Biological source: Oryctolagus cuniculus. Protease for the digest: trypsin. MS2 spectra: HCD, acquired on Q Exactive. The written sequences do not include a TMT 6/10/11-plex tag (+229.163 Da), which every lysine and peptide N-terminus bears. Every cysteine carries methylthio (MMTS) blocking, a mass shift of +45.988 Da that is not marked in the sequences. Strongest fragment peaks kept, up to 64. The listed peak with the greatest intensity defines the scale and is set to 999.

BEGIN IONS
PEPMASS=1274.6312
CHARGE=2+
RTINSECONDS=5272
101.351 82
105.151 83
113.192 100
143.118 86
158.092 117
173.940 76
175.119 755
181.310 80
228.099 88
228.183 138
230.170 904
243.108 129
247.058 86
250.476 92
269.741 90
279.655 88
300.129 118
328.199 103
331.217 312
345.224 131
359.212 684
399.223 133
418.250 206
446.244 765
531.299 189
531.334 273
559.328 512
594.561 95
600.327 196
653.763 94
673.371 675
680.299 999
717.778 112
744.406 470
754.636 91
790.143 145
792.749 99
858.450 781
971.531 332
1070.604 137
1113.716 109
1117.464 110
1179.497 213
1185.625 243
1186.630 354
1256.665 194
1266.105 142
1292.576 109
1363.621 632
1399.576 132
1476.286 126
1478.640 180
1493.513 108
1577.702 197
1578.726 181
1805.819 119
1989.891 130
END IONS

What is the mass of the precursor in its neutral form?
Mass (neutral) 2547.248 Da, computed as (m/z − 1.00728) × 2.

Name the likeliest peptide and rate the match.
ESLNANIVDAINQAADCWGIR, 99%

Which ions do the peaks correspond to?
y1-NH3 at 158.092, y1 at 175.119, cleaved tag at 230.170, internal-NQ at 243.108, internal-NAN at 300.129, y3-NH3 at 328.199, a1 at 331.217, y3 at 345.224, b1 at 359.212, internal-IVDA at 399.223, a2 at 418.250, b2 at 446.244, y4 at 531.299, a3 at 531.334, b3 at 559.328, b4 at 673.371, y5 at 680.299, b5 at 744.406, b6 at 858.450, b7 at 971.531, b8 at 1070.604, y10 at 1179.497, b9 at 1185.625, b9 M+1 at 1186.630, b10 at 1256.665, parent-NH3²⁺ at 1266.105, y11 at 1292.576, y12 at 1363.621, y13 at 1478.640, y14 at 1577.702

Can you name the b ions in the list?
b1, b2, b3, b4, b5, b6, b7, b8, b9 and b10.

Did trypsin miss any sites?
No missed cleavages.

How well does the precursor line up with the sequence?
The theoretical value, m/z 1274.6279, yields a relative error of +2.6 ppm.

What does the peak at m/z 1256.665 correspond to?
m/z 1256.665 = b10; the first 10 residues (ESLNANIVDA), charge 1+.